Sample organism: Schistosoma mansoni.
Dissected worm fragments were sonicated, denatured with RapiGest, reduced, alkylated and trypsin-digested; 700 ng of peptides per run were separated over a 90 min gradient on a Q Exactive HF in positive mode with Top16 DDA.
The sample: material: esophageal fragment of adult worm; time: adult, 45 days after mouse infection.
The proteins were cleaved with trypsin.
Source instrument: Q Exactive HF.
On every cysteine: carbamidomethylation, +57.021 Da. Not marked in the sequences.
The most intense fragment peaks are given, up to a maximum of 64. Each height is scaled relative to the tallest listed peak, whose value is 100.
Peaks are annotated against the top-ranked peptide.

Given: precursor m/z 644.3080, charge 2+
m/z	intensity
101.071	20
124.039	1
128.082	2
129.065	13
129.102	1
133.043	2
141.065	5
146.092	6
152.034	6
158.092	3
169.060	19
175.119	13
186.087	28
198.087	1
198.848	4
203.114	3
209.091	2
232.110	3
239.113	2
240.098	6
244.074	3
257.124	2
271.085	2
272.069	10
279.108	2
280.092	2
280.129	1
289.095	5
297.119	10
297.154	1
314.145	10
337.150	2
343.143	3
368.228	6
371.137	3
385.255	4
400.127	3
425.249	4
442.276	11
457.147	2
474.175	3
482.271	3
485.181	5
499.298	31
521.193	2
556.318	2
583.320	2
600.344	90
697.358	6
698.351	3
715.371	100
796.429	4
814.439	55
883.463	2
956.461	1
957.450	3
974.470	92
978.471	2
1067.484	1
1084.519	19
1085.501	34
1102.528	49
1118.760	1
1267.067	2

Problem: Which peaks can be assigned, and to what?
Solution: 175.12 -> y1 | 385.26 -> y3 | 442.28 -> y4 | 499.30 -> y5 | 600.34 -> y6 | 715.37 -> y7 | 814.44 -> y8 | 974.47 -> y9 | 1102.53 -> y10 | 186.09 -> b2 | 314.15 -> b3 | 474.18 -> b4 | 368.23 -> y3-NH3 | 425.25 -> y4-NH3 | 482.27 -> y5-NH3 | 583.32 -> y6-NH3 | 697.36 -> y7-H2O | 698.35 -> y7-NH3 | 796.43 -> y8-H2O | 956.46 -> y9-H2O | 957.45 -> y9-NH3 | 1084.52 -> y10-H2O | 1085.50 -> y10-NH3 | 169.06 -> b2-NH3 | 297.12 -> b3-NH3 | 457.15 -> b4-NH3 | 158.09 -> a2 | 257.12 -> internal QQ | 289.10 -> internal QC | 101.07 -> imm. Q | 133.04 -> imm. C(cam)

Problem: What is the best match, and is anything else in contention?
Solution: GQQCVDTGGPIR
Conf.: 99%

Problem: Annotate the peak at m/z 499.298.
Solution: m/z 499.298 is identified as y5, representing the last 5 residues (GGPIR), charge 1+.